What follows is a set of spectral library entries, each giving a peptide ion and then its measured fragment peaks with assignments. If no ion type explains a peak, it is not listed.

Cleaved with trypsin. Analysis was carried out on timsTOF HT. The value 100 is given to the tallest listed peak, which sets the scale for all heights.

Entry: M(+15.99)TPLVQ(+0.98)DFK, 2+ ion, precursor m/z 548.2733
[70.06, 4] immonium P
[211.14, 36] int(PL)
[213.16, 6] int(LV)
[221.10, 100] a2
[231.08, 4] b2-H2O
[249.09, 37] b2
[263.10, 3] int(DF)
[276.17, 6] y2-H2O
[294.18, 49] y2
[310.21, 7] int(PLV)
[409.22, 12] y3
[538.25, 4] y4
[554.28, 9] int(PLVQ(+0.98)D)
[750.41, 4] y6
[847.46, 6] y7
Est. probability: 0.95

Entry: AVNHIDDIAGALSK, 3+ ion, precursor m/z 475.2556
[86.09, 6] immonium L/I
[200.10, 15] int(AGA)
[201.12, 28] y4-NH3 2+
[234.14, 100] y2
[313.19, 6] int(IAGA)
[329.18, 6] int(GALS)
[347.23, 15] y3
[365.19, 8] int(NHI)
[394.22, 7] a4
[418.27, 5] y4
[422.21, 16] b4
[481.20, 10] int(HIDD)
[535.29, 4] b5
[546.32, 20] y6
[748.32, 3] b7-NH3
[765.35, 9] b7
Est. probability: 0.99

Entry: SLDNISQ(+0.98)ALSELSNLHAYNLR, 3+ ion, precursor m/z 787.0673
[189.09, 6] int(SQ(+0.98)-CO)
[200.14, 11] int(NI-CO)
[201.12, 36] b2
[202.08, 14] int(SN)
[217.08, 36] int(SQ(+0.98))
[228.13, 8] int(NI)
[229.12, 6] int(LD)
[230.08, 48] int(DN)
[270.11, 5] int(SQ(+0.98)A-H2O)
[272.16, 6] int(ALS)
[288.12, 69] int(SQ(+0.98)A)
[288.20, 11] y2
[298.14, 18] b3-H2O
[312.15, 12] int(ISQ(+0.98)-H2O)
[315.17, 16] int(NIS)
[316.15, 73] b3
[330.17, 13] int(ISQ(+0.98))
[343.16, 31] int(LDN)
[401.20, 45] int(ISQ(+0.98)A)
[402.24, 23] y3
[412.18, 15] b4-H2O
[413.17, 30] b4-NH3
[430.19, 100] b4
[515.28, 33] a5
[526.25, 16] b5-NH3
[543.28, 41] b5
[565.31, 23] y4
[636.34, 37] y5
[773.40, 37] y6
[886.49, 8] y7
[1000.52, 9] y8
[1087.56, 7] y9
[1200.64, 12] y10
[1329.69, 8] y11
[1416.72, 25] y12
[1529.80, 14] y13
[1600.83, 12] y14
[1729.87, 7] y15
[1816.91, 22] y16
Est. probability: 0.95